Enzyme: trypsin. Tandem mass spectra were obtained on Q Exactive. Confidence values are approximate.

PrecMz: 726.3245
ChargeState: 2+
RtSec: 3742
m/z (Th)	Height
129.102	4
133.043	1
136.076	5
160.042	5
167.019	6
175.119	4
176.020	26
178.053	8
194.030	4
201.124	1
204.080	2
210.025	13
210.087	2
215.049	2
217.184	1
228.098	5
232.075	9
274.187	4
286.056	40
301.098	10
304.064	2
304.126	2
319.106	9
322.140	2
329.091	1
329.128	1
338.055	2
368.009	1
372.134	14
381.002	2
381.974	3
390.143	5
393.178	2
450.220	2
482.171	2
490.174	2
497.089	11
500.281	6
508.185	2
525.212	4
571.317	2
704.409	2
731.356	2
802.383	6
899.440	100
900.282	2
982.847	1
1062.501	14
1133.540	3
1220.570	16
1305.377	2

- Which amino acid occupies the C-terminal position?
  It is arginine (R).

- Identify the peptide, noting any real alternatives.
  AC(+57.02)SAYPAC(+57.02)APEVR
Conf.: secure, 99%

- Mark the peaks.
  133.04 = imm. C(cam), 136.08 = imm. Y, 175.12 = y1, 204.08 = a2, 232.08 = b2, 274.19 = y2, 301.10 = b3-H2O, 304.13 = internal SAY-H2O, 319.11 = b3, 322.14 = internal SAY, 329.13 = internal PAC(+57.02), 372.13 = b4-H2O, 390.14 = b4, 450.22 = y8²⁺, 482.17 = internal C(+57.02)SAY, 500.28 = y4, 571.32 = y5, 731.36 = y6, 802.38 = y7, 899.44 = y8, 1062.50 = y9, 1133.54 = y10, 1220.57 = y11